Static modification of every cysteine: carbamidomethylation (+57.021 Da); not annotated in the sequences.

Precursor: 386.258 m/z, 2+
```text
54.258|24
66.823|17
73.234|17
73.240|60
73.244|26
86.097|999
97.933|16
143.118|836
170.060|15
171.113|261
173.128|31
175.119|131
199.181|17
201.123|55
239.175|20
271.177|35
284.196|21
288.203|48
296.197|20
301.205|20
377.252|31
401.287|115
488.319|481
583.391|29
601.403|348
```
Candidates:
  GLLSLLR - 65%
  GLLSILR - 30%
The I/L forms fit the peaks equally well.
Matched peaks for the leading candidate: 175.119 = y1 | 288.203 = y2 | 401.287 = y3 | 488.319 = y4 | 601.403 = y5 | 301.205 = y5^2 | 171.113 = b2 | 284.196 = b3 | 271.177 = y2-NH3 | 583.391 = y5-H2O | 143.118 = a2 | 377.252 = precursor-H2O^2 | 173.128 = internal LS-CO | 201.123 = internal LS | 86.097 = immonium L/I

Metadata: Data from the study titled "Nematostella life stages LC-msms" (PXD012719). The sample was obtained from Nematostella vectensis. Digestion protease: trypsin. MS2 spectra: HCD, acquired on Q Exactive.